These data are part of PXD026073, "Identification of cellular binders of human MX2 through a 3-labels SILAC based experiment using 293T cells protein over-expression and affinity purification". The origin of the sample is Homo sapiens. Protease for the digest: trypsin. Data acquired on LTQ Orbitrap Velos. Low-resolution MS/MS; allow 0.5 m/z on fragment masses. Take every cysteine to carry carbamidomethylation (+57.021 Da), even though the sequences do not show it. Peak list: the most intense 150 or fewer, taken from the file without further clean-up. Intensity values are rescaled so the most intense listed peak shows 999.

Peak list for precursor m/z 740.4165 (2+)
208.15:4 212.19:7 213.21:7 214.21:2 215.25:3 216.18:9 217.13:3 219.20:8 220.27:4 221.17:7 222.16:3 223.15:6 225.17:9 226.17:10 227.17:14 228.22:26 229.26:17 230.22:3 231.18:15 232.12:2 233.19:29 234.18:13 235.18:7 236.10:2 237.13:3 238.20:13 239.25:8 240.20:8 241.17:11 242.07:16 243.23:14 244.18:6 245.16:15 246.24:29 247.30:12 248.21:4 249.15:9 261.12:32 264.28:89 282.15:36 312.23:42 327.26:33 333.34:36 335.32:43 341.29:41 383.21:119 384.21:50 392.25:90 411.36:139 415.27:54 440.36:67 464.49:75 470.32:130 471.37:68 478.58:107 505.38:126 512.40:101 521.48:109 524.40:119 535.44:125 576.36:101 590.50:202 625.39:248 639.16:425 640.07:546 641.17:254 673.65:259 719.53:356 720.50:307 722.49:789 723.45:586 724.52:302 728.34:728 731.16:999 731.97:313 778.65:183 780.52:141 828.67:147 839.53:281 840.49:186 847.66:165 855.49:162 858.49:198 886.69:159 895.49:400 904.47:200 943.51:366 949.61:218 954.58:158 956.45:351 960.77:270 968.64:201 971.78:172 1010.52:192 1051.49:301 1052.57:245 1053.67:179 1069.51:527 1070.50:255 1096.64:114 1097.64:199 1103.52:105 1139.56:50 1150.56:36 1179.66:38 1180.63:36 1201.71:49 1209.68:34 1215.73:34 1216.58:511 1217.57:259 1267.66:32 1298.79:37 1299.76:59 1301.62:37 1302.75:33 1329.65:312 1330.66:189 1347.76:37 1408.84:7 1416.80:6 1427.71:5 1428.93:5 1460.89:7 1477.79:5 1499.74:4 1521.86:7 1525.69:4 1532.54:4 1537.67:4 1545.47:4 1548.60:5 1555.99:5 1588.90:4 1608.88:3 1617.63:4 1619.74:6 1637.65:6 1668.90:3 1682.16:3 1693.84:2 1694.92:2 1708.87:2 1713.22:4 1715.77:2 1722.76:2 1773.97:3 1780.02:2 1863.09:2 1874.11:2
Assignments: 264.28 is y2+ +LK[+4.0251] | 411.36 is y3+ +F | 524.40 is y4+ +L | 839.53 is y7+ +MLA | 968.64 is y8+ +E | 1097.64 is y9+ +E | 383.21 is b3+ +YGR[+6.0201] | 512.40 is b4+ +E | 956.45 is b8+ | 1069.51 is b9+ +L | 535.44 is b9++ | 1216.58 is b10+ +F | 1329.65 is b11+ +L | 246.24 is y2-H2O+ | 1298.79 is y11-H2O+ | 1299.76 is y11-NH3+ | 1051.49 is b9-H2O+ | 1301.62 is a11+ | 731.16 is precursor-H2O++ | 840.49 is y7+ 13C | 1052.57 is b9-H2O+ 13C | 1070.50 is b9+ 13C | 1217.57 is b10+ 13C | 1330.66 is b11+ 13C
Call: YGR[+6.0201]EEMLALFLK[+4.0251], 0.99
Explained intensity: 34%; Bonds covered: 7 of 11; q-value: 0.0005; Source protein: GRB10-interacting GYF protein 2 (GIGYF2, Q6Y7W6); Residues: 43-54; Taxon: Homo sapiens; Neutral mass: 1478.818 Da